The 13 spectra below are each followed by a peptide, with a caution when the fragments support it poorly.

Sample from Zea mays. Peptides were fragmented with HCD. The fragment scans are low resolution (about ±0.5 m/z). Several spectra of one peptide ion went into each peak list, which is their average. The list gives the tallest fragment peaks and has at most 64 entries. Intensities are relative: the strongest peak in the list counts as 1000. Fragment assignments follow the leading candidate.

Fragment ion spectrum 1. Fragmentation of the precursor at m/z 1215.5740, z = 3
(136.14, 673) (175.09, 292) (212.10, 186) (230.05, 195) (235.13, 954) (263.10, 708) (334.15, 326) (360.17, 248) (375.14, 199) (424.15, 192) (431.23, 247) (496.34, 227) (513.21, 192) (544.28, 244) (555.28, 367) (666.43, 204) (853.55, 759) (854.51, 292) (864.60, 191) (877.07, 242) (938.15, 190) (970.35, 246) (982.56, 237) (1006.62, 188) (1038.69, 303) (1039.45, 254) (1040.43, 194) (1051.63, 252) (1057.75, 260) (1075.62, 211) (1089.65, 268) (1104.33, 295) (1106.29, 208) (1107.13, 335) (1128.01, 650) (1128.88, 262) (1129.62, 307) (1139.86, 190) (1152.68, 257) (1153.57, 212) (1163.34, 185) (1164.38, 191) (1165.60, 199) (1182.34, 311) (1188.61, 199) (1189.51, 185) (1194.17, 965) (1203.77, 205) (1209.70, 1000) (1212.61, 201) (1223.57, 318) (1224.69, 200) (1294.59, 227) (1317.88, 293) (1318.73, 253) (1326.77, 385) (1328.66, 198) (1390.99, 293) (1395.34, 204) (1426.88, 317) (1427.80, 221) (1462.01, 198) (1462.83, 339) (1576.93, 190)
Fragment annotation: 175.09 is y1 +R, 360.17 is y3 +AN, 431.23 is y4 +A, 544.28 is y5 +I, 853.55 is y8 +PIV, 982.56 is y9 +E, 1129.62 is y10 +M[+15.9949], 970.35 is y17++, 1089.65 is y19++ +TH, 1212.61 is y21++ +FV, 1326.77 is y23++ +NN, 1390.99 is y24++ +E, 1426.88 is y25++ +A, 1462.01 is y26++ +A, 1075.62 is y29+++ +AN[+0.9840]D, 263.10 is b2 +VY, 334.15 is b3 +A, 1203.77 is y21-H2O++, 1051.63 is b19-H2O++, 235.13 is a2, 1209.70 is precursor-H2O+++, 136.14 is imm Y, 854.51 is y8 iso1
Assignment: VYASAN[+0.9840]DAAENNFVTHWLN[+0.9840]THASM[+15.9949]EPIVIAANR, probability 0.70; alternatively VYASANDAAENN[+0.9840]FVTHWLN[+0.9840]THASM[+15.9949]EPIVIAANR, probability 0.10; alternatively VYASANDAAEN[+0.9840]NFVTHWLN[+0.9840]THASM[+15.9949]EPIVIAANR, probability 0.05; alternatively VYASAN[+0.9840]DAAENN[+0.9840]FVTHWLNTHASM[+15.9949]EPIVIAANR, probability 0.05
The doubt is over which residue is modified.

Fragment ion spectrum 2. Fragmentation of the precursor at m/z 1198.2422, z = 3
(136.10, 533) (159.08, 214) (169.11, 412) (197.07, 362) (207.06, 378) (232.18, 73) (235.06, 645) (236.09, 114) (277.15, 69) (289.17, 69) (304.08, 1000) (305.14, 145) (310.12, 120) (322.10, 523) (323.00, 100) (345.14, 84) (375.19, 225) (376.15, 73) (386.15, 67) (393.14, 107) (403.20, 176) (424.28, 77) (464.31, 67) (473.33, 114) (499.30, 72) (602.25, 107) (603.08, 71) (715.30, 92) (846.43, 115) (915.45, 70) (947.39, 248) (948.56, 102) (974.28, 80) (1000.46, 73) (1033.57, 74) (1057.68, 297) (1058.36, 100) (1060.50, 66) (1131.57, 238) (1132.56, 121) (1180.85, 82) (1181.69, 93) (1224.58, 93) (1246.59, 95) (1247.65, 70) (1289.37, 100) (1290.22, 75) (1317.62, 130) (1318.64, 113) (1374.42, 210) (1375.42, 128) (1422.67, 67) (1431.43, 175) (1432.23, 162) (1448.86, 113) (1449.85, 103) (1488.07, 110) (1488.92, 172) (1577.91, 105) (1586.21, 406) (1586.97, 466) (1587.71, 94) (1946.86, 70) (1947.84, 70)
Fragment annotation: 232.18 is y2 +GR, 345.14 is y3 +I, 473.33 is y4 +Q, 602.25 is y5 +E, 715.30 is y6 +L, 846.43 is y7 +M, 947.39 is y8 +T, 1060.50 is y9 +L, 1131.57 is y10 +A, 1246.59 is y11 +D, 1317.62 is y12 +A, 1448.86 is y13 +M, 974.28 is y17++, 1181.69 is y20++ +YNH, 1289.37 is y22++ +TD, 1488.92 is y26++, 1586.97 is y28++ +PV, 1058.36 is y28+++, 235.06 is b2 +YA, 322.10 is b3 +S, 1577.91 is y28-H2O++, 304.08 is b3-H2O, 403.20 is b4-H2O, 207.06 is a2, 393.14 is a4, 1374.42 is b25++ or y24++, 136.10 is imm Y, 948.56 is y8 iso1, 1132.56 is y10 iso1, 1247.65 is y11 iso1, 1318.64 is y12 iso1, 1449.85 is y13 iso1
Assignment: YASVPVIN[+0.9840]GLTDYNHPC[+57.0215]Q[+0.9840]IMADALTMLEQIGR, probability 0.50; alternatively YASVPVIN[+0.9840]GLTDYN[+0.9840]HPC[+57.0215]QIMADALTMLEQIGR, probability 0.45; alternatively YASVPVINGLTDYN[+0.9840]HPC[+57.0215]Q[+0.9840]IMADALTMLEQIGR, probability 0.05
The doubt is over which residue is modified.

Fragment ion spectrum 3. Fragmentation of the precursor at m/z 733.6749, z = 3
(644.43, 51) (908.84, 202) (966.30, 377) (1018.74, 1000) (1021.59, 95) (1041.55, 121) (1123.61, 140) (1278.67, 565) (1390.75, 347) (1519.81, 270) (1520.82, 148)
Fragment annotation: 1390.75 is y11, 1519.81 is y12 +E, 1018.74 is y17++, 1021.59 is y8-H2O, 1123.61 is y9-NH3, 644.43 is y16-H2O+++, 1041.55 is b9-H2O, 908.84 is y15-H2O++ or y15-NH3++, 966.30 is y16-H2O++ or y16-NH3++, 1520.82 is y12 iso1
Assignment: YSN[+0.9840]SNIEIHTFNQSQYPR, probability 0.20; alternatively YSNSN[+0.9840]IEIHTFNQSQYPR, probability 0.15; alternatively YSNSNIEIHTFN[+0.9840]QSQYPR, probability 0.10; alternatively YSNSNIEIHTFNQ[+0.9840]SQYPR, probability 0.05; alternatively another sequence or form, probability 0.50
The doubt is over which residue is modified.

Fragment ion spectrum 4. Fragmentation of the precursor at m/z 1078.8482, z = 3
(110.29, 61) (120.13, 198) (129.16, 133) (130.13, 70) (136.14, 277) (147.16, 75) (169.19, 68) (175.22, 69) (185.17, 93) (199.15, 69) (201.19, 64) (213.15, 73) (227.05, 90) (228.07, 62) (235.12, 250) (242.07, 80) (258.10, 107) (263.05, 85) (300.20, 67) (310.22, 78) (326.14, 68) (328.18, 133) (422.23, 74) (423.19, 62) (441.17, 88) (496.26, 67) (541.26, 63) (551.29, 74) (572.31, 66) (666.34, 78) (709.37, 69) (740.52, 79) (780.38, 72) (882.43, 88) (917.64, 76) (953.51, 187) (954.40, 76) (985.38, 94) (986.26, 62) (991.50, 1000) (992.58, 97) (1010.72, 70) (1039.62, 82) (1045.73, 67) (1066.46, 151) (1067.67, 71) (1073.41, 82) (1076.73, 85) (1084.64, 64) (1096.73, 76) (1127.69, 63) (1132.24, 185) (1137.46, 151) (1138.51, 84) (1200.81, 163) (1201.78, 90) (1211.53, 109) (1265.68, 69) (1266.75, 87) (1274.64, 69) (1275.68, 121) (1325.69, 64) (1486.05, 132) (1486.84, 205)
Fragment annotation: 147.16 is y1 +K, 422.23 is y3 +FQ, 551.29 is y4 +E, 666.34 is y5 +D, 882.43 is y7 +TD, 1066.46 is y9 +LA, 1137.46 is y10 +A, 1274.64 is y11 +H, 1200.81 is y21++, 1266.75 is y22++ +M, 1486.84 is y26++, 991.50 is y26+++, 263.05 is b2 +YV, 258.10 is y2-NH3, 572.31 is b5-H2O, 235.12 is a2, 953.51 is y8 or b8-H2O, 120.13 is imm F, 1138.51 is y10 iso1
Assignment: YVPETLMHALTELEN[+0.9840]AFHALATDDEFQK, probability 0.99
PTMs: deamidation on N15
Calculated monoisotopic mass: 3233.5227 Da
Explained intensity: 45%
Order not shown by the fragments: Y1-V2, P3-L6, H8-F17, L20-A21, T22-D23, F26-Q27

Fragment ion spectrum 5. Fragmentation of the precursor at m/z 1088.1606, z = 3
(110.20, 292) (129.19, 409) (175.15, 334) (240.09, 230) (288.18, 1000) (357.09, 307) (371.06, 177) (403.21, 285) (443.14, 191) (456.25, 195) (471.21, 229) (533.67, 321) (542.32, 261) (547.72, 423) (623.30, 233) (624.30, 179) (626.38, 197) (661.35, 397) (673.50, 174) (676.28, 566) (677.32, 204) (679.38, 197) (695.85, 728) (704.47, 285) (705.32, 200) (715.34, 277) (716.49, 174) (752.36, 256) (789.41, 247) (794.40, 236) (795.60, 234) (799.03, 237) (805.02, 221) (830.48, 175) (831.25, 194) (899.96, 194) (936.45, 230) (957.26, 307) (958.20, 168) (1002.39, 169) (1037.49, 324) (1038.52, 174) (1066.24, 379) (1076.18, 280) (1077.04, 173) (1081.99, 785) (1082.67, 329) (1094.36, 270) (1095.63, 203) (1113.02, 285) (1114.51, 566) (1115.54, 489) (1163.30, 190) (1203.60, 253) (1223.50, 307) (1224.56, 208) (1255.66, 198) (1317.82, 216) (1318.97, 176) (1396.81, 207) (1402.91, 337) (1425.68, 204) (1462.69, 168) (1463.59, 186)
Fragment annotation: 175.15 is y1 +R, 288.18 is y2 +L, 403.21 is y3 +D, 676.28 is y6 +SAD, 789.41 is y7 +I, 936.45 is y8 +F, 1037.49 is y9 +T, 1223.50 is y11 +GE, 1425.68 is y13 +SD, 1396.81 is y25++, 471.21 is b4, 542.32 is b5 +A, 679.38 is b6 +H, 794.40 is b7 +D, 957.26 is b8 +Y, 1094.36 is b9 +H, 547.72 is b9++, 805.02 is b14++, 1076.18 is y20-H2O++, 661.35 is b11++ or b6-H2O, 1081.99 is precursor-H2O+++, 677.32 is y6 iso1, 958.20 is b8 iso1, 1038.52 is y9 iso1, 1224.56 is y11 iso1
Assignment: VYAHAHDYHINSISNN[+0.9840]SDGETFISADDLR, probability 0.50; alternatively VYAHAHDYHINSISN[+0.9840]NSDGETFISADDLR, probability 0.25; alternatively VYAHAHDYHIN[+0.9840]SISNNSDGETFISADDLR, probability 0.25
The doubt is over which residue is modified.

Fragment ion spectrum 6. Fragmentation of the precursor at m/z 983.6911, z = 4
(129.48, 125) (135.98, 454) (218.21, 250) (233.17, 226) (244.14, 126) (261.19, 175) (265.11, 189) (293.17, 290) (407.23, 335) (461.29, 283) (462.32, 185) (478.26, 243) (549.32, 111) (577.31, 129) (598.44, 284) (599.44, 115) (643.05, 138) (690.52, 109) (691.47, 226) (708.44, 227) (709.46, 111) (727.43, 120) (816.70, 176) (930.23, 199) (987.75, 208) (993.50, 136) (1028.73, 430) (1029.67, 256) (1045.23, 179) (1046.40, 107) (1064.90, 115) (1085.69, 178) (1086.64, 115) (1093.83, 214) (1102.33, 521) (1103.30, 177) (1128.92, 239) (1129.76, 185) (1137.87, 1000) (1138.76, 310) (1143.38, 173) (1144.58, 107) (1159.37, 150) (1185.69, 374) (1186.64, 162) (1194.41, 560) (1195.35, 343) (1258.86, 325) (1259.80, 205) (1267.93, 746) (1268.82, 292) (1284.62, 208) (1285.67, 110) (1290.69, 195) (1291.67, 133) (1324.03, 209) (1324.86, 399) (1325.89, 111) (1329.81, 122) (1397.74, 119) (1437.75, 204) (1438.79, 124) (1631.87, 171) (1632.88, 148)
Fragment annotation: 218.21 is y2 +AK, 461.29 is y5 +GAD, 598.44 is y6 +H, 727.43 is y7 +E, 1028.73 is y10 +STL, 1290.69 is y12 +FD, 1437.75 is y13 +F, 1631.87 is y15 +GH, 816.70 is y15++, 1102.33 is y20++, 1137.87 is y21++ +A, 1194.41 is y22++ +L, 1267.93 is y23++ +F, 1324.86 is y24++ +L, 293.17 is b2 +YE, 407.23 is b3 +N, 708.44 is b6 +MGL, 1284.62 is b11, 643.05 is b11++, 1397.74 is b12 +L, 577.31 is b5-H2O, 1085.69 is b19-H2O++, 1185.69 is b10 or y22-H2O++, 135.98 is imm Y, 599.44 is y6 iso1, 1029.67 is y10 iso1, 1285.67 is b11 iso1, 1291.67 is y12 iso1, 1438.79 is y13 iso1, 1632.88 is y15 iso1
Assignment: YENMGLSM[+15.9949]QDVLFLANDDN[+0.9840]IGHFFDSTLEHGADAK, probability 0.55; alternatively YENMGLSM[+15.9949]QDVLFLAN[+0.9840]DDNIGHFFDSTLEHGADAK, probability 0.35
The doubt is over which residue is modified.

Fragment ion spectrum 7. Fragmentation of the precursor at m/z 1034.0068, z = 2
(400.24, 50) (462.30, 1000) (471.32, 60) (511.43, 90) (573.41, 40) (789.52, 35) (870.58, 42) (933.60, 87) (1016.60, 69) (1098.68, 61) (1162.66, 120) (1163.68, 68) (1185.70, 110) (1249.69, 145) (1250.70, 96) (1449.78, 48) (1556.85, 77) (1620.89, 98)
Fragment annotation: 462.30 is y4, 933.60 is y9, 1162.66 is y12 +GGD, 1249.69 is y13 +S, 1449.78 is y15 +EA, 1620.89 is y17 +GN, 1163.68 is y12 iso1, 1250.70 is y13 iso1
Assignment: YIAVGNEASGGDTGSILPAM[+15.9949]K, probability 0.90
PTMs: oxidation on M20
Calculated monoisotopic mass: 2065.9990 Da
Explained intensity: 72%
Order not shown by the fragments: Y1-V4, G5-N6, E7-A8, G10-D12, T13-L17, P18-K21

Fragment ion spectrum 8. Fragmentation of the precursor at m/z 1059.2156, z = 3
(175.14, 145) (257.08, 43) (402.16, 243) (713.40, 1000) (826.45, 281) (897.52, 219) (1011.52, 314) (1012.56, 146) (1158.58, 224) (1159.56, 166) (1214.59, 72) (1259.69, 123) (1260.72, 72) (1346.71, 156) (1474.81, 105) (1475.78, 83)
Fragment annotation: 175.14 is y1 +R, 402.16 is y3 +QV, 713.40 is y6 +PVD, 826.45 is y7 +L, 897.52 is y8 +A, 1011.52 is y9 +N, 1158.58 is y10 +F, 1259.69 is y11 +T, 1346.71 is y12 +S, 1474.81 is y13 +Q, 257.08 is y2-NH3, 1012.56 is y9 iso1, 1159.56 is y10 iso1, 1260.72 is y11 iso1, 1475.78 is y13 iso1
Assignment: VTVFQQPHYLQNFVQSTFNALPVDQVR, probability 0.90
PTMs: none
Calculated monoisotopic mass: 3174.6251 Da
Explained intensity: 98%
Order not shown by the fragments: V1-V14, P22-D24, Q25-V26

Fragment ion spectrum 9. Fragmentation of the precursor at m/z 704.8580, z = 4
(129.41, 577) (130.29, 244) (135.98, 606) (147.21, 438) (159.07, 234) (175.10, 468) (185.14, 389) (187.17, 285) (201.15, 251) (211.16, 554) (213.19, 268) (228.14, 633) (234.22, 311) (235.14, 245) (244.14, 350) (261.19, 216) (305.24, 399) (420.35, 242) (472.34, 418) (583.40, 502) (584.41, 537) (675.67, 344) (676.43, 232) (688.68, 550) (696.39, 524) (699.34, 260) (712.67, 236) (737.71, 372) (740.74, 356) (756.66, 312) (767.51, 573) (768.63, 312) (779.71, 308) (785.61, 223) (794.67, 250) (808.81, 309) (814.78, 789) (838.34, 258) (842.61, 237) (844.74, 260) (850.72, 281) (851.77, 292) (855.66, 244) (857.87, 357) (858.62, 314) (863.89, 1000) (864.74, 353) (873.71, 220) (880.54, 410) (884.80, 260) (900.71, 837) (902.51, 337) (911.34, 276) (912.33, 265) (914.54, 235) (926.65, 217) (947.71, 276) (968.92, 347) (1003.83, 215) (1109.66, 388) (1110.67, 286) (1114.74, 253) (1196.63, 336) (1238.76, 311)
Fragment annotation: 147.21 is y1 +K, 234.22 is y2 +S, 305.24 is y3 +A, 420.35 is y4 +D, 583.40 is y5 +Y, 696.39 is y6 +I, 767.51 is y7 +A, 880.54 is y8 +L, 1109.66 is y10 +TQ, 1238.76 is y11 +E, 688.68 is y12++ +H, 900.71 is y16++, 675.67 is y18+++ +SH, 814.78 is y22+++, 863.89 is y23+++ +F, 228.14 is b2 +VQ, 838.34 is b22+++, 1003.83 is y18-H2O++, 712.67 is b13-H2O++ or y19-H2O+++, 968.92 is b17++ or y17++, 135.98 is imm Y, 768.63 is y7 iso1, 1110.67 is y10 iso1
Assignment: VQFSSDQ[+0.9840]SHLLVVHETQLAIYDASK, probability 0.55; alternatively VQFSSDQSHLLVVHETQ[+0.9840]LAIYDASK, probability 0.40
The doubt is over which residue is modified.

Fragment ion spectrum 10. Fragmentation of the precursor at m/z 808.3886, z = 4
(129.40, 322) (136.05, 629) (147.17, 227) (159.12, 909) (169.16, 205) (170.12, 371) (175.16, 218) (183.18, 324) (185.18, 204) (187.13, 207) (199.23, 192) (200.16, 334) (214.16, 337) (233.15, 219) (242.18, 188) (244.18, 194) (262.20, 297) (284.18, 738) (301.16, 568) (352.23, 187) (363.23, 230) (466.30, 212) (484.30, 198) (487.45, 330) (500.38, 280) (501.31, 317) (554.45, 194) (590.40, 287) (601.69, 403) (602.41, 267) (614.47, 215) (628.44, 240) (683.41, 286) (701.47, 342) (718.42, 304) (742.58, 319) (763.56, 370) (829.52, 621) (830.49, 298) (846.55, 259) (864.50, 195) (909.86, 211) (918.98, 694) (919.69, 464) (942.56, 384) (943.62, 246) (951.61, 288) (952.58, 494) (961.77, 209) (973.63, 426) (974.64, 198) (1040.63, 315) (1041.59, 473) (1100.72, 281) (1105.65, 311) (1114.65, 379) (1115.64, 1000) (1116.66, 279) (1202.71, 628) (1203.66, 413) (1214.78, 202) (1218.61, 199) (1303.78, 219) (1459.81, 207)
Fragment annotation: 175.16 is y1 +R, 262.20 is y2 +S, 363.23 is y3 +T, 500.38 is y4 +H, 628.44 is y5 +Q, 742.58 is y6 +N, 829.52 is y7 +S, 942.56 is y8 +L, 1105.65 is y9 +Y, 1202.71 is y10 +P, 1303.78 is y11 +T, 1100.72 is y18++, 301.16 is b2 +WN, 244.18 is y2-H2O, 284.18 is b2-NH3, 136.05 is imm Y, 159.12 is imm W, 830.49 is y7 iso1, 943.62 is y8 iso1, 1203.66 is y10 iso1
Assignment: WNIENFNIIEQHM[+15.9949]LETPYLSNQHTSR, probability 0.99
PTMs: oxidation on M13
Calculated monoisotopic mass: 3229.5251 Da
Explained intensity: 37%
Order not shown by the fragments: W1-N2, I3-I8, I9-E15

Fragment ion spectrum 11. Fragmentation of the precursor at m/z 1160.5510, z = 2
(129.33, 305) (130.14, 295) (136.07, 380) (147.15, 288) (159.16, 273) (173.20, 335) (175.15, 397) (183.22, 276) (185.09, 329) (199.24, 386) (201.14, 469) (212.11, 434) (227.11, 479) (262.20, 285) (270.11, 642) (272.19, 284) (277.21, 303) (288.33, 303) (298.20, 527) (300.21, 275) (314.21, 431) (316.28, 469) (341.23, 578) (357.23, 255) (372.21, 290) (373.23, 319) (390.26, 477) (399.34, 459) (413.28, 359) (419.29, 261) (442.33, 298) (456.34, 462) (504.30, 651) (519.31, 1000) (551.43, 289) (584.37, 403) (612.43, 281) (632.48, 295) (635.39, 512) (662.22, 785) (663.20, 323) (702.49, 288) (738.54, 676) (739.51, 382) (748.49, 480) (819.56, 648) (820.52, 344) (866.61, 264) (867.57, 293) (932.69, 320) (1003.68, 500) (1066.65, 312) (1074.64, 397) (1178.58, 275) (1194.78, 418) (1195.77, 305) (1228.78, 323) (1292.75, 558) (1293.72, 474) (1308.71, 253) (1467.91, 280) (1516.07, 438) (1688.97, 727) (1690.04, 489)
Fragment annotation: 147.15 is y1 +K, 262.20 is y2 +D, 390.26 is y3 +Q, 504.30 is y4 +N, 635.39 is y5 +M, 748.49 is y6 +L, 819.56 is y7 +A, 932.69 is y8 +L, 1003.68 is y9 +A, 1074.64 is y10 +A, 1308.71 is y12 +SM[+15.9949], 300.21 is b2 +WL, 612.43 is b5 +TPN, 372.21 is y3-H2O, 272.19 is a2, 373.23 is a3, 820.52 is y7 iso1
Assignment: WLTPNEDGVSM[+15.9949]AALALMNQDK, probability 0.60; alternatively W[+15.9949]LTPNEDGVSMAALALMNQDK, probability 0.40
The doubt is over which residue is modified.

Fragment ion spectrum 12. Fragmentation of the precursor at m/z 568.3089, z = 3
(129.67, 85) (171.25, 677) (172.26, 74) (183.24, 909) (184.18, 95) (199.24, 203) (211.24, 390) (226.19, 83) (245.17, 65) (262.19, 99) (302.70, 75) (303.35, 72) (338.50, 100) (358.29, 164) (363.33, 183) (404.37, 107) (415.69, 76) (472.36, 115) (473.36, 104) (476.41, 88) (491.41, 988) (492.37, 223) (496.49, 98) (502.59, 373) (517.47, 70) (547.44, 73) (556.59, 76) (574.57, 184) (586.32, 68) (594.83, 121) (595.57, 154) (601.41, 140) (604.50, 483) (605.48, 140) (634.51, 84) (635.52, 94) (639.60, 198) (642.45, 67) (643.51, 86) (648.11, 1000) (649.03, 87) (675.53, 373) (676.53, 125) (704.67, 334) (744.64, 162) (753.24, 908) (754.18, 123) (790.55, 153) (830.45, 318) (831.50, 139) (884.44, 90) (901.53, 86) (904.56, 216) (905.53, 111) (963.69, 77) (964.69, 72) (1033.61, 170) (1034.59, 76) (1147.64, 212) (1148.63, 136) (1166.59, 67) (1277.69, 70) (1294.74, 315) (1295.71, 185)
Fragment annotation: 303.35 is y2 +RK, 404.37 is y3 +T, 491.41 is y4 +S, 604.50 is y5 +I, 675.53 is y6 +A, 338.50 is y6++, 790.55 is y7 +D, 904.56 is y8 +N, 1033.61 is y9 +E, 517.47 is y9++, 1147.64 is y10 +N, 574.57 is y10++, 1294.74 is y11 +F, 648.11 is y11++, 704.67 is y12++ +I, 753.24 is y13++ +P, 502.59 is y13+++, 199.24 is b2 +VV, 556.59 is b5 +PIF, 586.32 is y5-H2O, 1277.69 is y11-NH3, 171.25 is a2, 642.45 is a6, 492.37 is y4 iso1, 605.48 is y5 iso1, 676.53 is y6 iso1, 905.53 is y8 iso1, 1034.59 is y9 iso1, 1148.63 is y10 iso1, 1295.71 is y11 iso1
Assignment: VVPIFNENDAISTRK, probability 0.99
PTMs: none
Calculated monoisotopic mass: 1701.9050 Da
Explained intensity: 63%
Order not shown by the fragments: R14-K15

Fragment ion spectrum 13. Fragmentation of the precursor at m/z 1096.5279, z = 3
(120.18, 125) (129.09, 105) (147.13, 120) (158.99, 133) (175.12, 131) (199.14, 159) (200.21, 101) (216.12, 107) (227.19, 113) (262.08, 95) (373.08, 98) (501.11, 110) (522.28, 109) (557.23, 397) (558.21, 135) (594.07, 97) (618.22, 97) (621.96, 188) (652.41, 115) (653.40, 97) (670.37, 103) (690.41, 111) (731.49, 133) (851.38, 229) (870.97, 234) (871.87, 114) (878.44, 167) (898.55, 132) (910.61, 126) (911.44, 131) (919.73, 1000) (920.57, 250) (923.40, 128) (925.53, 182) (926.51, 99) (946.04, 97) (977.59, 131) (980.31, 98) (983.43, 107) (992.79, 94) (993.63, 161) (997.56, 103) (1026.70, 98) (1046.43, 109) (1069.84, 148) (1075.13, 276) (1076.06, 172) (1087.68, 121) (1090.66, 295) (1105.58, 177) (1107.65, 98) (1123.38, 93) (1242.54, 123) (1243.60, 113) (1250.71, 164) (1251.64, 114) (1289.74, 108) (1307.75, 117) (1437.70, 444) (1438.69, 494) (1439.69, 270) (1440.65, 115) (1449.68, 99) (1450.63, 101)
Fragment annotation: 175.12 is y1 +R, 522.28 is y4 +YLA, 878.44 is y7 +NLE, 977.59 is y8 +V, 1105.58 is y9 +Q, 1242.54 is y10 +H, 621.96 is y10++, 870.97 is y16++, 919.73 is y17++ +P, 652.41 is b11++, 1450.63 is b12 +F, 851.38 is b15++ +PPG, 923.40 is b17++ +SG, 1090.66 is precursor-H2O+++, 120.18 is imm F, 158.99 is imm W, 1243.60 is y10 iso1
Assignment: WASNAFHNM[+15.9949]Q[+0.9840]VFPPGSGTVHQVNLEYLAR, probability 0.35; alternatively WASN[+0.9840]AFHNM[+15.9949]QVFPPGSGTVHQVNLEYLAR, probability 0.30; alternatively WASNAFHN[+0.9840]M[+15.9949]QVFPPGSGTVHQVNLEYLAR, probability 0.25; alternatively another sequence or form, probability 0.10
The doubt is over which residue is modified.